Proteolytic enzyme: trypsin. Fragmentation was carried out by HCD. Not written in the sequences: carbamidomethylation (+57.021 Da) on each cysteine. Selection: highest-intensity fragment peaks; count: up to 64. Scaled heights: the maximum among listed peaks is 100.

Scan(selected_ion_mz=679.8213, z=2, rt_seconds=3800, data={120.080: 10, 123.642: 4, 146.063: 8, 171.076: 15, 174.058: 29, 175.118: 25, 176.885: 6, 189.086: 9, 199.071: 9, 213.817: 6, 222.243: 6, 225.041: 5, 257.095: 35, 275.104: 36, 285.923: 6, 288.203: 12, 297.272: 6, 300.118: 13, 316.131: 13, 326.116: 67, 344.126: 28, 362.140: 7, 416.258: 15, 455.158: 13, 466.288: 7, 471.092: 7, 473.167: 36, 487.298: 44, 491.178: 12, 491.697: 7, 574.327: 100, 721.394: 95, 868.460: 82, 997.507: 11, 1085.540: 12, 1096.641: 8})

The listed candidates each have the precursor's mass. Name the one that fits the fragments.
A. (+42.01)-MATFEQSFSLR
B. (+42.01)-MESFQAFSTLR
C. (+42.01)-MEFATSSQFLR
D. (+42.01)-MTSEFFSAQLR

Option D. Tally of matched b and y ions: 3 for A, 3 for B, 3 for C and 12 for D.

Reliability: 0.99
Peak identities: 120.080 = imm(F) | 146.063 = a1 | 171.076 = int. TS-H2O | 174.058 = b1 | 175.118 = y1 | 189.086 = int. TS | 257.095 = b2-H2O | 275.104 = b2 | 288.203 = y2 | 344.126 = b3-H2O | 362.140 = b3 | 416.258 = y3 | 473.167 = b4-H2O | 487.298 = y4 | 491.178 = b4 | 574.327 = y5 | 721.394 = y6 | 868.460 = y7 | 997.507 = y8